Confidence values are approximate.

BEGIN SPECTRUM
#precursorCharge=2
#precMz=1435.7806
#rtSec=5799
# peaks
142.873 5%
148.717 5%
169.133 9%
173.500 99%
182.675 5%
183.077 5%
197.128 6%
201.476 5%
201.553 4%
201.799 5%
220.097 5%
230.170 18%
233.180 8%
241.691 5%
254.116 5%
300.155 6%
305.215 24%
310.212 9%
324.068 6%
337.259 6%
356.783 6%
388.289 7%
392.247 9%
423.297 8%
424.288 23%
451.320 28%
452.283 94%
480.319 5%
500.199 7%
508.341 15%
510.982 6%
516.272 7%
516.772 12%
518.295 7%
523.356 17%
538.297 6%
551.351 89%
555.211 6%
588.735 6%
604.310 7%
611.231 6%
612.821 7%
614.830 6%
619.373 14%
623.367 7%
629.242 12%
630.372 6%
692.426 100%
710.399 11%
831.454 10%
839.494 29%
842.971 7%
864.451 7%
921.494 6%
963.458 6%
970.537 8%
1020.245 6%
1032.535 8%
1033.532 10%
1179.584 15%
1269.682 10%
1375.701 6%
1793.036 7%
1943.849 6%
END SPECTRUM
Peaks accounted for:
169.13  internal VP-CO
197.13  internal VP
300.16  internal LGE
305.22  cleaved tag
310.21  internal PVL
423.30  internal PVLL
424.29  a1
451.32  y1
452.28  b1
480.32  internal PVLLG
500.20  internal PEGSE
508.34  y2
523.36  a2
551.35  b2
629.24  internal PEGSEE
692.43  y4
839.49  y5
921.49  b6
970.54  y6
1032.54  b7-H2O
1179.58  b8
1269.68  y9
1375.70  b10
Possible identities:
- (+304.21)-FVPEGSEEPVLLGELMFPSGK(+304.21)	0.99
Theoretical neutral mass: 2869.5433 Da; Precursor mass error: +1.2 ppm; Backbone bonds with an ion: 11 of 20; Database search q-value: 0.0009
Looks chimeric with: (+304.21)-SINPDEAVAYGAAVQAAILSGDK(+304.21) [z=2] - b3 619.37, y3 623.37, y4 710.40, b5 831.45

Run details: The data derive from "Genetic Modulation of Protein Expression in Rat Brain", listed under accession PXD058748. Species: Rattus norvegicus. Conditions of this sample: material: whole brain. Cleavage enzyme: trypsin. Measured on Orbitrap Fusion (HCD).